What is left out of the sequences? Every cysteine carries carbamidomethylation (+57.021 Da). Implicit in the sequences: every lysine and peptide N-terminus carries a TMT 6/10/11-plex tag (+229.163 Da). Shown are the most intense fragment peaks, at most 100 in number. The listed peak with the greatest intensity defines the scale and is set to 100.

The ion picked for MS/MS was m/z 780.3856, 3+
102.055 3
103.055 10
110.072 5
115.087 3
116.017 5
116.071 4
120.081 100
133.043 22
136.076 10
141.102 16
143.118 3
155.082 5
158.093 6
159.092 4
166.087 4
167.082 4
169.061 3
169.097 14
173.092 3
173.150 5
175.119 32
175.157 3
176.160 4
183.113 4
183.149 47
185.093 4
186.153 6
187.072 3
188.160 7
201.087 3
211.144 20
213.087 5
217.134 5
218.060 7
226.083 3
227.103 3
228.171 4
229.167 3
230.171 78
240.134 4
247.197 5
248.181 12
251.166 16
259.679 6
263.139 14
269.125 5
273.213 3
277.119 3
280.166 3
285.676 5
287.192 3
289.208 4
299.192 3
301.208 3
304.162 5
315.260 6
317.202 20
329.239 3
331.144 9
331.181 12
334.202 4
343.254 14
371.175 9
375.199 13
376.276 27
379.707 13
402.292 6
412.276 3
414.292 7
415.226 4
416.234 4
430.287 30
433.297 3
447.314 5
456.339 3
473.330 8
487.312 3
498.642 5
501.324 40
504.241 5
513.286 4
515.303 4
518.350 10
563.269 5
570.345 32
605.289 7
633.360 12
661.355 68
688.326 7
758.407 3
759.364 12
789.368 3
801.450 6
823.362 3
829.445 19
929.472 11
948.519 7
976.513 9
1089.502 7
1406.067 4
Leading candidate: SIACPAFPLCGLAM[Oxidation]TEAER
Posterior probability: 0.99
Other possibilities: none close
Modified residues: oxidation on M14 | Calculated mass: 2338.1323 Da | Precursor mass error: +1.2 ppm | Observed mass: 2338.135 Da
Fragment matches: 175.119 (y1); 304.162 (y2); 375.199 (y3); 504.241 (y4); 605.289 (y5); 823.362 (y7); 317.202 (b1); 430.287 (b2); 501.324 (b3); 661.355 (b4); 758.407 (b5); 829.445 (b6); 976.513 (b7); 158.093 (y1-17); 688.326 (y6-64); 759.364 (y7-64); 929.472 (y9-64); 1089.502 (y10-64); 412.276 (b2-18); 289.208 (a1); 402.292 (a2); 473.330 (a3); 633.360 (a4); 801.450 (a6); 948.519 (a7); 331.144 (internal LCG); 371.175 (internal PLC); 102.055 (E immonium); 120.081 (F immonium); 133.043 (C(cam) immonium); 230.171 (intact tag)

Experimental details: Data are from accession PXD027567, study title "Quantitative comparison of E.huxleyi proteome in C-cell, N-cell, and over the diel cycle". Source species: Emiliania huxleyi. The digesting enzyme was trypsin. Acquired on Q Exactive HF with HCD.